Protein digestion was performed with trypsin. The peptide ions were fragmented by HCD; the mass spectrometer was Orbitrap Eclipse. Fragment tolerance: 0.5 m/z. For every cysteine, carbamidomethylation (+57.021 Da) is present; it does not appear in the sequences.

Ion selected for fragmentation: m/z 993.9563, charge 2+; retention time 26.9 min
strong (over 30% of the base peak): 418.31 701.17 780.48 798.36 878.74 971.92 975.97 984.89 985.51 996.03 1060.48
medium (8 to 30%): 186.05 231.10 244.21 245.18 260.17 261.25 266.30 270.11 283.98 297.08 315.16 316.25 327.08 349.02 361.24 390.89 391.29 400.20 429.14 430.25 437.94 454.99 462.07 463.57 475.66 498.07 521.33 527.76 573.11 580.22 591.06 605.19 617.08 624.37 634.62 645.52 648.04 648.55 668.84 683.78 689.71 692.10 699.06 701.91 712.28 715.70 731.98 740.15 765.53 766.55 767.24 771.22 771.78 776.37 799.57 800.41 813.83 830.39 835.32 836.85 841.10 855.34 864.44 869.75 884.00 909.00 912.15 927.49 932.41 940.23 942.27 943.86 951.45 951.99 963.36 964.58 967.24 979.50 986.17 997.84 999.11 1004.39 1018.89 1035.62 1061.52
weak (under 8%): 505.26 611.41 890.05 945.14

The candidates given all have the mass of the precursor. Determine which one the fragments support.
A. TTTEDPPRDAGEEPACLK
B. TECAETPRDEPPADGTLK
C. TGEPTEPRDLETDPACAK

Best fit: B
Matched b and y ions stand at 4 for A, 20 for B and 3 for C.

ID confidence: 0.99
Peak annotations: 418.31 (y4) | 798.36 (y8) | 984.89 (precursor-H2O++) | 878.74 (y16++) | 1060.48 (b9) | 260.17 (y2) | 927.49 (y9) | 361.24 (y3) | 231.10 (b2) | 771.22 (b7-H2O) | 573.11 (b5-H2O) | 462.07 (b4) | 1061.52 (b9 isotope)